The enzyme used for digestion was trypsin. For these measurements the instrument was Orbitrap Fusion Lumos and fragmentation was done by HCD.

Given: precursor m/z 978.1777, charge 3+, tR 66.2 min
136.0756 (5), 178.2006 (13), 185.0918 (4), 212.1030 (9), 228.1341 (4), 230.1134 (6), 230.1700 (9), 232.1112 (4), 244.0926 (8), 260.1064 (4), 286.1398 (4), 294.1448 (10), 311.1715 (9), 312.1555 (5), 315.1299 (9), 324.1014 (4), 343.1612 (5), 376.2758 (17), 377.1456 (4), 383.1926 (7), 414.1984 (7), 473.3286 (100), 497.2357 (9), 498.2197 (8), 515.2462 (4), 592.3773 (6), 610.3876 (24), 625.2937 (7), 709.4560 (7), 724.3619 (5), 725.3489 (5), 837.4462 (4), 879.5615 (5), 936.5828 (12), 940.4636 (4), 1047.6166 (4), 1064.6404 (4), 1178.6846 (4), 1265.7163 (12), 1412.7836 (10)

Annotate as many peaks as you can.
[(376.28, "y1"), (473.33, "y2"), (610.39, "y3"), (709.46, "y4"), (879.56, "y6"), (936.58, "y7"), (1064.64, "y8"), (1178.68, "y9"), (1265.72, "y10"), (1412.78, "y11"), (230.11, "b2"), (515.25, "b5"), (592.38, "y3-H2O"), (1047.62, "y8-NH3"), (212.10, "b2-H2O"), (311.17, "b3-H2O"), (312.16, "b3-NH3"), (383.19, "b4-NH3"), (497.24, "b5-H2O"), (498.22, "b5-NH3"), (625.29, "b6-H2O"), (724.36, "b7-H2O"), (725.35, "b7-NH3"), (837.45, "b8-H2O"), (228.13, "internal-QV"), (232.11, "internal-C(+57.02)V-CO"), (244.09, "internal-DQ"), (260.11, "internal-C(+57.02)V"), (286.14, "internal-VAD"), (315.13, "internal-ADQ"), (324.10, "internal-YC(+57.02)"), (343.16, "internal-DQV"), (414.20, "internal-VADQ"), (136.08, "imm(Y)"), (230.17, "whole tag")]

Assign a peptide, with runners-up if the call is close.
QTVADQVLVGSYC(+57.02)VFSNQGGLVHPK(+229.16)
Reliability: high, 99%

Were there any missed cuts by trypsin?
No missed cleavages.

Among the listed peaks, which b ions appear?
b2 and b5.

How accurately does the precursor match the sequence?
By calculation the m/z is 978.1778, which means an error of -0.1 ppm.

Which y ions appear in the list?
y1, y2, y3, y4, y6, y7, y8, y9, y10 and y11.